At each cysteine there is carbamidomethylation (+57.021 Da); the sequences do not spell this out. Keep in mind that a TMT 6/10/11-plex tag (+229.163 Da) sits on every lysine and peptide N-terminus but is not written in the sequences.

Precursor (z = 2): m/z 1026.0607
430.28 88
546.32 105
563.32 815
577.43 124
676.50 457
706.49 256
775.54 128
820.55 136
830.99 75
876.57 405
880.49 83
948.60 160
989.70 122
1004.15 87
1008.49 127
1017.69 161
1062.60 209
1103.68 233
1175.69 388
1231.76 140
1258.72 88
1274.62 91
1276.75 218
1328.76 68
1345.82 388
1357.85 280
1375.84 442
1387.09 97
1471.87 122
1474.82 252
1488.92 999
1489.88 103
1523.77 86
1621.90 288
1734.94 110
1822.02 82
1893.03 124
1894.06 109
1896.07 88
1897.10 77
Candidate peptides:
#1 SLFENQNITVIPSGFR	99%
Modifications: only the fixed ones | Calculated mass: 2050.1050 Da | Precursor error: +0.9 ppm | Intensity explained: 85% | Cleavages seen: 11 of 15 | Protein's organism: Homo sapiens | Order not fixed by the main ion series: P12-R16
Annotated peaks:
430.28 88 b2
546.32 105 y5-17
563.32 815 y5
577.43 124 b3
676.50 457 y6
706.49 256 b4
775.54 128 y7
820.55 136 b5
830.99 75 ?
876.57 405 y8
880.49 83 ?
948.60 160 b6
989.70 122 y9
1004.15 87 ?
1008.49 127 ?
1017.69 161 ?
1062.60 209 b7
1103.68 233 y10
1175.69 388 b8
1231.76 140 y11
1258.72 88 b9-18
1274.62 91 ?
1276.75 218 b9
1328.76 68 y12-17
1345.82 388 y12
1357.85 280 b10-18
1375.84 442 b10
1387.09 97 ?
1471.87 122 b11-17
1474.82 252 y13
1488.92 999 b11
1489.88 103 b11+i
1523.77 86 ?
1621.90 288 y14
1734.94 110 y15
1822.02 82 ?
1893.03 124 ?
1894.06 109 ?
1896.07 88 ?
1897.10 77 ?

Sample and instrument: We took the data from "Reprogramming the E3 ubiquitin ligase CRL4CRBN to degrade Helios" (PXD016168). The sample was obtained from Homo sapiens. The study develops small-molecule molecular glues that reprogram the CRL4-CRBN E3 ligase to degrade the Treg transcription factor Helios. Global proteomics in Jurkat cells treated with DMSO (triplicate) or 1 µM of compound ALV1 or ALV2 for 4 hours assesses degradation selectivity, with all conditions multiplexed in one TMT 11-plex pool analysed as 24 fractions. The proteins had been digested by trypsin. Data were collected with CID fragmentation on Orbitrap Fusion Lumos. Expect fragment mass errors of up to 0.5 m/z.